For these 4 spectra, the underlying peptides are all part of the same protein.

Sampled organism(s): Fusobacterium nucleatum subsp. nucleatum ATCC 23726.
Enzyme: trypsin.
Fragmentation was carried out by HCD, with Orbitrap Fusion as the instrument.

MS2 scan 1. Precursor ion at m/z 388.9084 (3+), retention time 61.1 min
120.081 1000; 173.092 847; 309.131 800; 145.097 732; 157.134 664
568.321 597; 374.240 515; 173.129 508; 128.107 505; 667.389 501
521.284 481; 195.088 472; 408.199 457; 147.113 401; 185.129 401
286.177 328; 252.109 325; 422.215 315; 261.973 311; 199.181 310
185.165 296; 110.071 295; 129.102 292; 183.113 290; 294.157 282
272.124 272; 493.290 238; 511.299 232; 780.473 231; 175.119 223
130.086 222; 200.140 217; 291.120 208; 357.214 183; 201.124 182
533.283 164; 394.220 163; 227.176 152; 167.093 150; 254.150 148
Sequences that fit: {"VTALLVGHNIK": "confident"}
Annotation: int(GHN) at 309.13, y5 at 568.32, y3 at 374.24, a2 at 173.13, y6 at 667.39, int(VGHN) at 408.20, y1 at 147.11, int(TAL) at 286.18, int(GHNI) at 422.22, imm(H) at 110.07, y1-H2O at 129.10, b2-H2O at 183.11, int(VGH) at 294.16, y4-H2O at 493.29, y4 at 511.30, y7 at 780.47, y1-NH3 at 130.09, y3-NH3 at 357.21, b2 at 201.12, b3-H2O at 254.15

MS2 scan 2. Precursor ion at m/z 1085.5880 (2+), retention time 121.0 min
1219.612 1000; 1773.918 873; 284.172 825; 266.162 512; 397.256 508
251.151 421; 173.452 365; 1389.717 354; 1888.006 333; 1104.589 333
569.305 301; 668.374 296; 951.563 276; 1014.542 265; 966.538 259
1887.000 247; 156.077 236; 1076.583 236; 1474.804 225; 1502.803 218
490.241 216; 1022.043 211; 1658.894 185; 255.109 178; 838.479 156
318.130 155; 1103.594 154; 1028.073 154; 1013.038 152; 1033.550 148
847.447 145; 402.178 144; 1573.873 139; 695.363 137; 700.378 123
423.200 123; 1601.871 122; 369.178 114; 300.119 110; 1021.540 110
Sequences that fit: {"DRFAPIFSVADLGIVGDLHK": "confident"}
Annotation: b11 at 1219.61, b17 at 1773.92, y2 at 284.17, y2-H2O at 266.16, y3 at 397.26, int(LH) at 251.15, b13 at 1389.72, b18 13C at 1888.01, b10 at 1104.59, y5 at 569.31, y6 at 668.37, y9 at 951.56, b18 at 1887.00, precursor-H2O++ at 1076.58, a14 at 1474.80, b14 at 1502.80, b4 at 490.24, b16 at 1658.89, b2-NH3 at 255.11, y8 at 838.48, y19++ at 1028.07, b9 at 1033.55, b7 at 847.45, b3-NH3 at 402.18, a15 at 1573.87, b13++ at 695.36, b6 at 700.38, int(GDLH) at 423.20, b15 at 1601.87

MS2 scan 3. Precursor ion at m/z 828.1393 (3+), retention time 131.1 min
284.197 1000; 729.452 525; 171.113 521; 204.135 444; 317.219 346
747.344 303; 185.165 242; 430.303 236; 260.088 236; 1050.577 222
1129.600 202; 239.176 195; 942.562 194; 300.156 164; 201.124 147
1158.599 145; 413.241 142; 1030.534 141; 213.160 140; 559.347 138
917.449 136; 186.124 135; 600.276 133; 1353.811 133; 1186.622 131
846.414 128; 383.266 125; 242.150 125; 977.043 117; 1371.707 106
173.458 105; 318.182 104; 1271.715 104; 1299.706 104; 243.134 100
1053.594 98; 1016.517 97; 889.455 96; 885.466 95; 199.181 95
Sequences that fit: {"GILVFAEQRDGILQNVGLELLGK": "confident"}
Annotation: b3 at 284.20, y7 at 729.45, b2 at 171.11, y2 at 204.14, y3 at 317.22, int(LV-CO) at 185.17, y4 at 430.30, y19++ at 1050.58, b10 at 1129.60, y9 at 942.56, int(GLE) at 300.16, int(GLEL) at 413.24, int(LV) at 213.16, y5 at 559.35, y2-H2O at 186.12, y13 at 1353.81, b11 at 1186.62, b4 at 383.27, int(LQ) at 242.15, y18++ at 977.04, int(VFA) at 318.18, a12 at 1271.72, b12 at 1299.71, int(LE) at 243.13, y10-NH3 at 1053.59

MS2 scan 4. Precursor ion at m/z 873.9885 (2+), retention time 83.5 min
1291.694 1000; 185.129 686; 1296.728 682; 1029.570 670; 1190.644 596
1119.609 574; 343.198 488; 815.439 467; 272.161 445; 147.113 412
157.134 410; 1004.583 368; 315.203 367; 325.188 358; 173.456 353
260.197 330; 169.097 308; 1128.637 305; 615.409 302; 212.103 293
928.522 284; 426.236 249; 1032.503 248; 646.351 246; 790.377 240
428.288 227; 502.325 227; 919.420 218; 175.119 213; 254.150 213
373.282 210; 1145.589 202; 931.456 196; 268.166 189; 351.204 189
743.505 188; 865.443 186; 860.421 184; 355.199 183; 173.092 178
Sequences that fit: {"IATGLTADC[+57.0215]TKLELLK": "confident"}
Annotation: y11 at 1291.69, b2 at 185.13, y10 at 1190.64, y9 at 1119.61, b4 at 343.20, int(TGL) at 272.16, y1 at 147.11, a2 at 157.13, y8 at 1004.58, a4 at 315.20, b4-H2O at 325.19, y2 at 260.20, y5 at 615.41, y11++ at 646.35, y4 at 502.33, int(TGL-H2O) at 254.15, y3 at 373.28, b3-H2O at 268.17, y6 at 743.51, int(AT) at 173.09
Apparently also in the isolation window: KSQVYSTAVDNQPAVTINVLQGER (3+, m/z 873.12): y1 at 175.12, y7 at 815.44, b8 at 865.44, y8 at 928.52, y9 at 1029.57, y10 at 1128.64, y12 at 1296.73

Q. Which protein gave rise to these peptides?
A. Electron transfer flavoprotein FAD-binding domain protein (etfA, D5RDU7).

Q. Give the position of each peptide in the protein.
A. GILVFAEQRDGILQNVGLELLGK (8-30), VTALLVGHNIK (96-106), IATGLTADCTKLELLK (171-186), DRFAPIFSVADLGIVGDLHK (356-375).

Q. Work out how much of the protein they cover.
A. The peptides cover 70 of the 391 residues, i.e. 18%.